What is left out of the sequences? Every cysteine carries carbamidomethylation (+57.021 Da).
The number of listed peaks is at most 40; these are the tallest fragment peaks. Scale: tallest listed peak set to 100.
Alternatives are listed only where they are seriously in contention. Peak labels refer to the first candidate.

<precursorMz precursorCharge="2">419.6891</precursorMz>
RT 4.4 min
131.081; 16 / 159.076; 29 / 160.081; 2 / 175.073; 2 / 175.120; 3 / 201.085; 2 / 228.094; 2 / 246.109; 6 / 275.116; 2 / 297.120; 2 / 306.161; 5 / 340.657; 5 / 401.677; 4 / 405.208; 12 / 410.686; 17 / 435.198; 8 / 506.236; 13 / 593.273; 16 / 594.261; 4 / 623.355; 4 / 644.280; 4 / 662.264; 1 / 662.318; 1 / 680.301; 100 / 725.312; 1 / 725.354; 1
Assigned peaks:
mz,ion
131.081,a2
159.076,b2
160.081,b2 isotope
175.073,internal SS
175.120,y1
228.094,b3-H2O
246.109,b3
306.161,y2
340.657,y6++
410.686,prec-H2O++
435.198,y3
506.236,y4
593.273,y5
680.301,y6
Putative peptide: SASSAEMR
Match confidence: confident, 99%
Formula: C31H55N11O14S; Precursor error: -1.7 ppm; Bonds covered: 6 of 7; Measured neutral mass: 837.364 Da; Order taken from the database: S1-A2

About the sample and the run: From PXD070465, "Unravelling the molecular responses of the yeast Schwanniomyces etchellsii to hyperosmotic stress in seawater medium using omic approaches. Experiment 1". Sample conditions: organism: Schwanniomyces etchellsii; strain: CECT 11406; material: yeast cells. The digestion used trypsin. The experiment used TripleTOF 6600+ as its mass spectrometer.